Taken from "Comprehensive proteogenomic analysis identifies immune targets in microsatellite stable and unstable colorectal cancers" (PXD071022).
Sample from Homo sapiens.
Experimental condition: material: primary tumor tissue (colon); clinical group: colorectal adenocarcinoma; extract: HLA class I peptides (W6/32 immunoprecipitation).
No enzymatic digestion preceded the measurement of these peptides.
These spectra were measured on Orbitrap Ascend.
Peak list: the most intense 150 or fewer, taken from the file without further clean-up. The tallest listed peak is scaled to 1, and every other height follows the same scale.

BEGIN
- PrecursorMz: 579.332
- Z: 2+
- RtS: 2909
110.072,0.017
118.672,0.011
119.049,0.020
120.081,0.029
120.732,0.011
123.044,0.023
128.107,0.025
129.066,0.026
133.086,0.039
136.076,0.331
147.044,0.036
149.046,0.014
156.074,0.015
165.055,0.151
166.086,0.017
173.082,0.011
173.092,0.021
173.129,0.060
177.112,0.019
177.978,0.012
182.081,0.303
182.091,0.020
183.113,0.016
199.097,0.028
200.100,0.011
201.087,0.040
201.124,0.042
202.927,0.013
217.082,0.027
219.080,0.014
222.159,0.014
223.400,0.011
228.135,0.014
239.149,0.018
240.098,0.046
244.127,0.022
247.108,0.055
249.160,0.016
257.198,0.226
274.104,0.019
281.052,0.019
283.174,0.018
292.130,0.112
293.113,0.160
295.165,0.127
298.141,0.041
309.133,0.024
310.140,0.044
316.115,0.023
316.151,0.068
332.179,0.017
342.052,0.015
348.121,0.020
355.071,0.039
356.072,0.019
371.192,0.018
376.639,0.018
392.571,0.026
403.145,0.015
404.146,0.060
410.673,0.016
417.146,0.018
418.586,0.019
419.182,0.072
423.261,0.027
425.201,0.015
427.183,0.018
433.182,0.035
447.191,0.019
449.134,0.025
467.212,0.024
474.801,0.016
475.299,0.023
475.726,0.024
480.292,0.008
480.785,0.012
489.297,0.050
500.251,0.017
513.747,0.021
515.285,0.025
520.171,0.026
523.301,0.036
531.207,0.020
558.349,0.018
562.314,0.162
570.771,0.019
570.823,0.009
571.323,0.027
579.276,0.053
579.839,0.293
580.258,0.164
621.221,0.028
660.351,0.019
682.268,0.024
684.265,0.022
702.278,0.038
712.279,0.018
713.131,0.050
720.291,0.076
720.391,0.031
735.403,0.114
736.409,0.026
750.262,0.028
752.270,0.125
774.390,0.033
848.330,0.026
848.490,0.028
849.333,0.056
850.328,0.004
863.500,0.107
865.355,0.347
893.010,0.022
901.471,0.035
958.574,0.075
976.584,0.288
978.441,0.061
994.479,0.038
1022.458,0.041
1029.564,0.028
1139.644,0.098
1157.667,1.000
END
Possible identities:
1. KKSDYIKLY [99%]
Monoisotopic mass: 1156.6492 Da
Explained intensity: 25%
Bonds covered: 5 of 8
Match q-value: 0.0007
Ion assignments: [(136.076, "Imm-Y"), (182.081, "y1"), (257.198, "b2"), (295.165, "y2"), (423.261, "y3"), (515.285, "y8 2+"), (570.823, "precursor-NH3 2+"), (735.403, "b6"), (736.409, "b6 isotope"), (863.500, "b7"), (901.471, "y7"), (958.574, "b8-H2O"), (976.584, "b8"), (1029.564, "y8")]
Probably mixed in: VTDMSDAEQY (2+, m/z 579.74): b2 201.124, y2 310.140, b3 316.151, b4 447.191, y6 712.279, b7 720.291, b8 849.333